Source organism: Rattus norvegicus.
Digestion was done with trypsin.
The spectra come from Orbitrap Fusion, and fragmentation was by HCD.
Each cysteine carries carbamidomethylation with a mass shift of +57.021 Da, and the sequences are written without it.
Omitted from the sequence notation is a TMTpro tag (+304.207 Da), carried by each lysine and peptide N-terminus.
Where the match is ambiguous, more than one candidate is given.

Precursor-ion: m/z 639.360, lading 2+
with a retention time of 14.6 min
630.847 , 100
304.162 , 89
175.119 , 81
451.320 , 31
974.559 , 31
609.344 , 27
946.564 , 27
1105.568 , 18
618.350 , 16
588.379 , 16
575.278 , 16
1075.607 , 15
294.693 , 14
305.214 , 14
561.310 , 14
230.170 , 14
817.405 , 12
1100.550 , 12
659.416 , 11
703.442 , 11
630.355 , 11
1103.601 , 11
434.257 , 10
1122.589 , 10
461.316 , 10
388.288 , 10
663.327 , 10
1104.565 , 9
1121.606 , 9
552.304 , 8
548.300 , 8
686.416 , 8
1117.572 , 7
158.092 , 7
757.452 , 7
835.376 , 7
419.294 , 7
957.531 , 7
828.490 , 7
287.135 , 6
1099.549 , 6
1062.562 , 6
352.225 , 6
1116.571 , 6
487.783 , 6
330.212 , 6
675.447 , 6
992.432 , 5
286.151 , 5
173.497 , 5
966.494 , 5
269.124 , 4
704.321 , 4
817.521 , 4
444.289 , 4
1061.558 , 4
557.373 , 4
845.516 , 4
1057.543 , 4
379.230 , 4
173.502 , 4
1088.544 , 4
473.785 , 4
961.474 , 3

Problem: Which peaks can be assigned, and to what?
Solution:
- y1-NH3, 158.09
- y1, 175.12
- y2-H2O, 286.15
- y2-NH3, 287.14
- y2, 304.16
- tag ion, 305.21
- b4-NH3^2, 379.23
- b1, 461.32
- b6^2, 487.78
- b7^2, 552.30
- b2-NH3, 557.37
- y5, 575.28
- prec-H2O^2, 630.36
- prec-NH3^2, 630.85
- a3, 675.45
- b3-NH3, 686.42
- b3, 703.44
- y6, 704.32
- b4-NH3, 757.45
- y7, 817.41
- a5, 817.52
- b5-NH3, 828.49
- b5, 845.52
- a6, 946.56
- b6-NH3, 957.53
- b6, 974.56
- a7, 1075.61
- b7, 1103.60

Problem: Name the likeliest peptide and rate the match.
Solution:
1. RLEAAEER (0.95)